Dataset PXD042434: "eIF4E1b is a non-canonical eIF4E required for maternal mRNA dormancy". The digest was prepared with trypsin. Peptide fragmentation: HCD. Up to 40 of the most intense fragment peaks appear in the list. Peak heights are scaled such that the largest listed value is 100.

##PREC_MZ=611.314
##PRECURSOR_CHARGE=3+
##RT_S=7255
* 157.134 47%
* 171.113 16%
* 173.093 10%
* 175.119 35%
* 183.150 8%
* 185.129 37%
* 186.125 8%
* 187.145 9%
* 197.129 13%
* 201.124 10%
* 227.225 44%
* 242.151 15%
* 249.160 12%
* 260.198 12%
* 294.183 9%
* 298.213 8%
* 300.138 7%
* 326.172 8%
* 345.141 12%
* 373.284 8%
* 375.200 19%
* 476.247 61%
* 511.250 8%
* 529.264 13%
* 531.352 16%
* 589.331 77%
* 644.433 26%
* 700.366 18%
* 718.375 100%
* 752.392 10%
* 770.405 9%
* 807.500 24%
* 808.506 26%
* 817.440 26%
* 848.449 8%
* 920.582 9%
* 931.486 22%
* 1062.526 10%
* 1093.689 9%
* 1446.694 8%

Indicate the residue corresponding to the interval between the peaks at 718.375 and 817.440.
Delta = 99.065; match: valine (V) (residue mass 99.068).

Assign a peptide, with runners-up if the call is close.
ALLQTDQMNVELTAER
Confidence: 99%
Runners-up: none

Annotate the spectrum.
y1 (175.12), y3 (375.20), y4 (476.25), y5 (589.33), y6 (718.38), y7 (817.44), y8 (931.49), y9 (1062.53), b2 (185.13), b3 (298.21), b7 (770.41), y6-H2O (700.37), b7-H2O (752.39), a2 (157.13), internal TA (173.09), internal LQ (242.15), internal QTD (345.14)
Further peaks fit a co-eluting peptide: VAEQTPLTALYIASLIK, 3+, precursor 611.02. Ions: b2 (171.11), y2 (260.20), y3 (373.28), b5 (529.26), y5 (531.35), y6 (644.43), y7 (807.50), y8 (920.58)